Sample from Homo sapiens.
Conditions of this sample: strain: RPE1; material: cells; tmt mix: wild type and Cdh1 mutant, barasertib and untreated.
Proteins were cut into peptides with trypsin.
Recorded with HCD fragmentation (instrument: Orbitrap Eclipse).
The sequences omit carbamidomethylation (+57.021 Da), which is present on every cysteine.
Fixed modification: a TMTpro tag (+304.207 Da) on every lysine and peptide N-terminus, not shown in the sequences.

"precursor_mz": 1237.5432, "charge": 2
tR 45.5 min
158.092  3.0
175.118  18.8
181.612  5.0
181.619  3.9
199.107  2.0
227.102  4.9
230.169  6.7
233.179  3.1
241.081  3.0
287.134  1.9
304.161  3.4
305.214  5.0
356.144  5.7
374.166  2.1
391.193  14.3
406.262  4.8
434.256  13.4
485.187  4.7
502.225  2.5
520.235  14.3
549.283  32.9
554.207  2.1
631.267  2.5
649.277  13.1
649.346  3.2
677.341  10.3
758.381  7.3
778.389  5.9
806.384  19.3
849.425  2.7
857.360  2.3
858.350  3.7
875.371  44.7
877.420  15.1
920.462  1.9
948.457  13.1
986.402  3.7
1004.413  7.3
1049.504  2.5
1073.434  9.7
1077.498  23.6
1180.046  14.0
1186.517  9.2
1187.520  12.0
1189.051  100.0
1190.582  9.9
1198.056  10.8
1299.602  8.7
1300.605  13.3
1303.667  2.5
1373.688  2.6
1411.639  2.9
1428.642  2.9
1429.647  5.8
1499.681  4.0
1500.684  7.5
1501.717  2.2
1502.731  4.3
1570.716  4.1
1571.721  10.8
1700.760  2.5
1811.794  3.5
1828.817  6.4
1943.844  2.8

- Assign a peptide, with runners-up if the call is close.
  {"EDQEAAELLS[+79.9663]EPEEESER": "99%"}

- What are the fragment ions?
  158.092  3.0 [y1-NH3]
175.118  18.8 [y1]
181.612  5.0 [unassigned]
181.619  3.9 [unassigned]
199.107  2.0 [internal EP-CO]
227.102  4.9 [internal EP]
230.169  6.7 [unassigned]
233.179  3.1 [unassigned]
241.081  3.0 [unassigned]
287.134  1.9 [y2-NH3]
304.161  3.4 [y2]
305.214  5.0 [cleaved tag]
356.144  5.7 [internal EPE]
374.166  2.1 [y3-NH3]
391.193  14.3 [y3]
406.262  4.8 [a1]
434.256  13.4 [b1]
485.187  4.7 [internal EPEE]
502.225  2.5 [y4-H2O]
520.235  14.3 [y4]
549.283  32.9 [b2]
554.207  2.1 [unassigned]
631.267  2.5 [y5-H2O]
649.277  13.1 [y5]
649.346  3.2 [a3]
677.341  10.3 [b3]
758.381  7.3 [unassigned]
778.389  5.9 [a4]
806.384  19.3 [b4]
849.425  2.7 [a5]
857.360  2.3 [y7-H2O]
858.350  3.7 [y7-NH3]
875.371  44.7 [y7]
877.420  15.1 [b5]
920.462  1.9 [a6]
948.457  13.1 [b6]
986.402  3.7 [y8-H2O]
1004.413  7.3 [y8]
1049.504  2.5 [a7]
1073.434  9.7 [y9-H3PO4]
1077.498  23.6 [b7]
1180.046  14.0 [unassigned]
1186.517  9.2 [y10-H3PO4]
1187.520  12.0 [y10-H3PO4 M+1]
1189.051  100.0 [unassigned]
1190.582  9.9 [b8]
1198.056  10.8 [unassigned]
1299.602  8.7 [y11-H3PO4]
1300.605  13.3 [y11-H3PO4 M+1]
1303.667  2.5 [b9]
1373.688  2.6 [unassigned]
1411.639  2.9 [unassigned]
1428.642  2.9 [y12-H3PO4]
1429.647  5.8 [unassigned]
1499.681  4.0 [y13-H3PO4]
1500.684  7.5 [unassigned]
1501.717  2.2 [b11-H3PO4]
1502.731  4.3 [unassigned]
1570.716  4.1 [y14-H3PO4]
1571.721  10.8 [unassigned]
1700.760  2.5 [unassigned]
1811.794  3.5 [unassigned]
1828.817  6.4 [unassigned]
1943.844  2.8 [unassigned]

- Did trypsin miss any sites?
  It has none.

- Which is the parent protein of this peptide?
  E3 ubiquitin-protein ligase RNF213 (RNF213, Q63HN8), residues 1249 to 1266.

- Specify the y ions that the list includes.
  y1, y2, y3, y4, y5, y7 and y8.

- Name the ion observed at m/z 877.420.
  The signal at m/z 877.420 corresponds to b5, namely the first 5 residues (EDQEA), charge 1+.